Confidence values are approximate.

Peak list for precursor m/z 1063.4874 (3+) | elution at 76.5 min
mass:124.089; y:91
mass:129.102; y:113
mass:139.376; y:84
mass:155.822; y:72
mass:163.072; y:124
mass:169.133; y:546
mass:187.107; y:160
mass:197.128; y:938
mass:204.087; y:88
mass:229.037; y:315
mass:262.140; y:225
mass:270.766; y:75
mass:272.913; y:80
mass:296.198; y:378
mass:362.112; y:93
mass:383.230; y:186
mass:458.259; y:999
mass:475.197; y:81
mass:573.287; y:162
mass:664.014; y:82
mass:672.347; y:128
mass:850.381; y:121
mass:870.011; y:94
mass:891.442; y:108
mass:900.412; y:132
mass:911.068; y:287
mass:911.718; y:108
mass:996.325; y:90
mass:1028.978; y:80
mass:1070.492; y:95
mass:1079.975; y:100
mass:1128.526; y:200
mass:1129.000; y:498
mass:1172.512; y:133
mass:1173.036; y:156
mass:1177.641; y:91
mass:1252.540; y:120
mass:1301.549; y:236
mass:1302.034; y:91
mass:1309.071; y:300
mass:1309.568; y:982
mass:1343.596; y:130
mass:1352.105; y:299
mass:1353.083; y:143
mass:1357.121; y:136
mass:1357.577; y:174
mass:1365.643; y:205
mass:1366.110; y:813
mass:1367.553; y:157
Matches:
1. KLESDVSAQ[Deamidated]MEYC[Carbamidomethyl]RTPC[Carbamidomethyl]TVSC[Carbamidomethyl]NIPVVSG, 45%
2. KLESDVSAQMEYC[Carbamidomethyl]RTPC[Carbamidomethyl]TVSC[Carbamidomethyl]NIPVVSG with an M+1 precursor, 35%
3. anything else, 20%
Observed mass: 3187.440 Da
Matched peaks (first sequence): b4 at 458.259 | b22^2+ at 1309.568 | int(PV) at 197.128 | b23^2+ at 1366.110 | int(PV-CO) at 169.133 | b19^2+ at 1129.000 | int(PVV) at 296.198 | y3 at 262.140 | int(PVVS) at 383.230 | b23-NH3^2+ at 1357.577 | b5 at 573.287 | int(VS) at 187.107 | b20^2+ at 1172.512 | b15^2+ at 900.412 | b6 at 672.347 | y2 at 163.072 | b21^2+ at 1252.540 | int(SC[Carbamidomethyl]N) at 362.112 | int(SC[Carbamidomethyl]NI) at 475.197

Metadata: The sample material stems from Homo sapiens. Sample details: material: frontal cortex; clinical group: Alzheimer's disease. Cleavage enzyme: Lys-N. For these measurements the instrument was Orbitrap Eclipse and fragmentation was done by HCD.